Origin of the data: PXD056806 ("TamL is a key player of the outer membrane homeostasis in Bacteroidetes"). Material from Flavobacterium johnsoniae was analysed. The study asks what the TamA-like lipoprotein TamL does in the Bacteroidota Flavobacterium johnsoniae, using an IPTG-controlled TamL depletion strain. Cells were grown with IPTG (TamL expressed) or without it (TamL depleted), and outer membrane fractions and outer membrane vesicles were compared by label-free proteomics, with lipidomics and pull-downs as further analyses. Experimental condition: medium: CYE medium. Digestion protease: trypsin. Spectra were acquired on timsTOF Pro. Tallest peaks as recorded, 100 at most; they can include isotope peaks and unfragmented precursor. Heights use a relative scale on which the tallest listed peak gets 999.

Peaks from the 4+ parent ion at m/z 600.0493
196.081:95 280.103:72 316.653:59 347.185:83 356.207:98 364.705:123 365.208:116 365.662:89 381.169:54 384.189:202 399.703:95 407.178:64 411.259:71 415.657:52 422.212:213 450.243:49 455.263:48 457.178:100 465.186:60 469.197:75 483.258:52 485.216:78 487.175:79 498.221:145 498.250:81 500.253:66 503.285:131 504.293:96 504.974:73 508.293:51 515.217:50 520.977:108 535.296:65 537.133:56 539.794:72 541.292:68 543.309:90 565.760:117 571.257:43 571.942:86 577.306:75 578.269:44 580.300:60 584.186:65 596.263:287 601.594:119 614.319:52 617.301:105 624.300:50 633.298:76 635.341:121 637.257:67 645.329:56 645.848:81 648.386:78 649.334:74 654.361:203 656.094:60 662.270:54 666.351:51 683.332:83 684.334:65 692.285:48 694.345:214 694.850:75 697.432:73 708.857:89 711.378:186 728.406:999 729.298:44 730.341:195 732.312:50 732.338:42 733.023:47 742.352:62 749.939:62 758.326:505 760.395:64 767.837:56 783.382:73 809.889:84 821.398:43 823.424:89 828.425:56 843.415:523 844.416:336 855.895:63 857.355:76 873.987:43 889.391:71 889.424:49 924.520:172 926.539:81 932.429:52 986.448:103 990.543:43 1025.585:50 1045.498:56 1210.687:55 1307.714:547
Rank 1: DTKLVNGDLTPTPSDADGDPIQK
Match confidence: 60%
Lower-ranked matches: none
Measured neutral mass: 2396.168 Da
Fragment annotation: 364.705 [b7²⁺]; 365.208 [b7²⁺+i]; 422.212 [b8²⁺]; 654.361 [b6-NH3]; 711.378 [b7-NH3]; 728.406 [b7]; 1045.498 [y10]